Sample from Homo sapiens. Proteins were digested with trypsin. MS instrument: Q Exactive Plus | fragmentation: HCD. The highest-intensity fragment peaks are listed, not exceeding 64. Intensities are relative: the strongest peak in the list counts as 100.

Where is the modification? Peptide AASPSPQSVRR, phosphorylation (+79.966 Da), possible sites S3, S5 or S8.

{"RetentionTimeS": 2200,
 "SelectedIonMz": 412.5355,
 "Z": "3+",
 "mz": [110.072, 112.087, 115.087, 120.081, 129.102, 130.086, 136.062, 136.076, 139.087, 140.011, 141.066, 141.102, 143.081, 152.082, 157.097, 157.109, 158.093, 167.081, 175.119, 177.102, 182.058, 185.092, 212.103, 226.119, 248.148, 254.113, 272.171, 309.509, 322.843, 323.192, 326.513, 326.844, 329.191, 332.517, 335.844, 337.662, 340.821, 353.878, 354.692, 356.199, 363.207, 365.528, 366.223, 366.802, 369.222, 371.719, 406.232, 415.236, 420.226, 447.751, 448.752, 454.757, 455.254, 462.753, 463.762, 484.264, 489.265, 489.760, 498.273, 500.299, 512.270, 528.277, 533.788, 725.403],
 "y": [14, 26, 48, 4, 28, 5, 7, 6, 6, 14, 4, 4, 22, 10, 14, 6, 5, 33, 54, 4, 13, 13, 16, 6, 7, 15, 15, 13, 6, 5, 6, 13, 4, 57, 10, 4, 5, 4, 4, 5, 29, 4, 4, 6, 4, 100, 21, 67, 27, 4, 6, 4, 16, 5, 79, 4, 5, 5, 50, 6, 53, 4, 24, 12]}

The peptide is AAS[Phospho]PSPQSVRR, with the modification on S3. The signal assigned to y_7++ at 415.236 and y_8++ at 463.762 is compatible with S3 and not with S5. Take y_6++ at 371.719, y_7++ at 415.236 and y_8++ at 463.762: this evidence fits S3 and not S8.

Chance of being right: 0.98
Assignments:
112.087 → imm(R-NH3)
115.087 → a_2
143.081 → b_2
157.097 → internal PS-CO
157.109 → y_1-H2O
158.093 → y_1-NH3
167.081 → internal PS-H2O
175.119 → y_1
185.092 → internal PS
212.103 → b_3-H3PO4
226.119 → internal PQ
309.509 → y_8+++
323.192 → y_5++
363.207 → y_6-NH3++
371.719 → y_6++
406.232 → y_7-H2O++
415.236 → y_7++
454.757 → y_8-H2O++
463.762 → y_8++
498.273 → y_9-H3PO4++
500.299 → y_4-NH3
533.788 → y_10-H3PO4++
725.403 → y_6-NH3